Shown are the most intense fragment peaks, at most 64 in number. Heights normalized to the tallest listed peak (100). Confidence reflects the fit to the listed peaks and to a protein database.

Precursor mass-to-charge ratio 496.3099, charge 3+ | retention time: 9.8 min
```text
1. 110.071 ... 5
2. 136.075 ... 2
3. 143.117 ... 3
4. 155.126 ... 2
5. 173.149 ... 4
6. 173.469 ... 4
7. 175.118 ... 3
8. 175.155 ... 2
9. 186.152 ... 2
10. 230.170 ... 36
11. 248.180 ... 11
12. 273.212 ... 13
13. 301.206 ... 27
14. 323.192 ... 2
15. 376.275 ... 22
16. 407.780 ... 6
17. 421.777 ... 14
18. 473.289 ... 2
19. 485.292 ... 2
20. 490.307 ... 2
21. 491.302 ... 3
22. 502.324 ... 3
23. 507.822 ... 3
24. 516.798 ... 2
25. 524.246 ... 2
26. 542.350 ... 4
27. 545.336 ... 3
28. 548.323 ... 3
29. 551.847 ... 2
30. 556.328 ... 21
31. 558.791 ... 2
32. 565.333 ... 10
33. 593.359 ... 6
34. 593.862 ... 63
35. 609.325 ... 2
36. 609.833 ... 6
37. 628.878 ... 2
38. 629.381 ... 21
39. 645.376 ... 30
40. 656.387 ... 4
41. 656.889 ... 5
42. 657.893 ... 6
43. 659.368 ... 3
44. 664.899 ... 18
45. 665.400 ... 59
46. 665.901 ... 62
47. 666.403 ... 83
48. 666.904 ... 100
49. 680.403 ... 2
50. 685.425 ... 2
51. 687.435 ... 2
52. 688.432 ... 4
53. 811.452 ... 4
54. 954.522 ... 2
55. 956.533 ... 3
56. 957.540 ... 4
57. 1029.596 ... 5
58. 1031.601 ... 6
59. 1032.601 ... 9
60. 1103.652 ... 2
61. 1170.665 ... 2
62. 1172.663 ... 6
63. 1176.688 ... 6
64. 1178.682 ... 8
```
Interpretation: [+229.1629]-APSK[+229.1629]PGDK[+229.1629] [almost certain]
Chemical formula: C58[13C]12H118N13[15N]3O18; Calculated mass: 1485.9124 Da; Error: -3.0 ppm; Explained intensity: 33%; From protein: Vacuolar protein sorting/targeting protein 10 (CTHT_0009300, G0S0A2); Taxon: Chaetomium thermophilum; Observed mass: 1485.908 Da; Stretches of unproven order: none
Marked peaks: 230.170 whole tag | 273.212 a1 | 301.206 b1 | 323.192 y4^2 | 376.275 y1 | 421.777 b4^2 | 473.289 y2-H2O | 485.292 b3 | 490.307 precursor-H2O^3 | 491.302 y2 | 542.350 PSK[+229.1629] internal | 545.336 y6^2 | 548.323 y3 | 556.328 b7^2 | 593.862 y7^2 | 645.376 y4 | 811.452 PSK[+229.1629]PGD internal

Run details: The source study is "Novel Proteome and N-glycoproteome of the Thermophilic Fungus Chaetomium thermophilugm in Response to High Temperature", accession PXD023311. Species: Thermochaetoides thermophila. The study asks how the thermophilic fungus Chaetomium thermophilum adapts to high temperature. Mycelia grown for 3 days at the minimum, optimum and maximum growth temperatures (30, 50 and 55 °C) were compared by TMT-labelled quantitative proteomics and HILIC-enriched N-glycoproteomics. enzyme=trypsin. Spectra were recorded on Q Exactive Plus using HCD fragmentation.